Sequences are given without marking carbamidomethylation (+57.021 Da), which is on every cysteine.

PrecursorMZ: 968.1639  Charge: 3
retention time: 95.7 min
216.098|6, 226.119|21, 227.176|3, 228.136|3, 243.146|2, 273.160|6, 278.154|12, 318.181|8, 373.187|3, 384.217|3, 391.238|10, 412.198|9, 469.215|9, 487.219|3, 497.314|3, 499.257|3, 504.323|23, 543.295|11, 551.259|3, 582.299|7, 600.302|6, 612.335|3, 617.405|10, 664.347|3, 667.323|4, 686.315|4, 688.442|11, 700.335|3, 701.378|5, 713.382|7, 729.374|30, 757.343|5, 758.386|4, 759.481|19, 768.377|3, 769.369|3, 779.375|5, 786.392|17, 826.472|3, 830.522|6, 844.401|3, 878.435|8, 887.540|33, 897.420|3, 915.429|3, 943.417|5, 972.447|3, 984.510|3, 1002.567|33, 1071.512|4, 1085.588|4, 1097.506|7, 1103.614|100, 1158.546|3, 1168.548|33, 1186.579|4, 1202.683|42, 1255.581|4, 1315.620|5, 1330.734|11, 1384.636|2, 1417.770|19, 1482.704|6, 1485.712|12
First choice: VAFPQWGPTTTGGNASQVTDGAAAILLMK
P(correct): 0.99
Not ruled out: none
Mods: none; Molecular formula: C129H204N34O40S; Backbone bonds with an ion: 18 of 28; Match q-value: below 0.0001; Protein match: 3-ketoacyl-CoA thiolase (SMACR_07268, A0A8S8ZS70); Location: 254-282; Observed mass: 2901.470 Da; Order not shown by the fragments: V1-F3, P4-Q5, P8-T11, G12-A15, M28-K29
Assignments: {"1103.614": "y11", "1202.683": "y12", "1002.567": "y10", "887.540": "y9", "729.374": "b6", "504.323": "y4", "226.119": "int(PQ)", "759.481": "y7", "1417.770": "y14", "786.392": "b7", "1485.712": "b15", "278.154": "y2", "688.442": "y6", "543.295": "b5", "1330.734": "y13", "391.238": "y3", "617.405": "y5", "412.198": "int(PQW)", "318.181": "b3", "216.098": "int(SQ)", "830.522": "y8", "701.378": "a6", "667.323": "int(PQWGPT)", "1186.579": "b11", "373.187": "int(FPQ)", "769.369": "b7-NH3", "227.176": "int(IL)", "228.136": "int(QV)", "768.377": "b7-H2O"}

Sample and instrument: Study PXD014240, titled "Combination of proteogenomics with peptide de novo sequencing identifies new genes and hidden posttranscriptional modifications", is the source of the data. Derived from Sordaria macrospora. Sample conditions: strain: R19027 (wild type); genotype: wild type; genome: PRJNA391581; material: mycelium; time: 7 days; medium: BMM liquid medium; method: trypsin digestion, pH 8. Protease used: trypsin.